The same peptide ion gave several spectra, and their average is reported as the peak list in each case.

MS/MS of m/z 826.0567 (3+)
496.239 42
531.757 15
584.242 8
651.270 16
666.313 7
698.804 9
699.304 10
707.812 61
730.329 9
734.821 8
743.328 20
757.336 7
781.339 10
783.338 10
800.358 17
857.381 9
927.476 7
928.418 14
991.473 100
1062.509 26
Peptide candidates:
1. QIC(cam)QAQAGASDGNLAPLDAM(ox)SSVR, 90%
Calculated mass: 2475.1482 Da
Intensity explained: 65%
Matched peaks: 991.47 = y(9); 496.24 = y(9)^2+; 1062.51 = y(10); 800.36 = b(7); 531.76 = y(10)^2+; 928.42 = b(9); 781.34 = y(7); 783.34 = b(7)-17; 857.38 = b(8); 584.24 = b(5)-17; 927.48 = y(9)-64; 666.31 = y(6)

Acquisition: This one is from Zea mays. Fragment ions were generated by CID.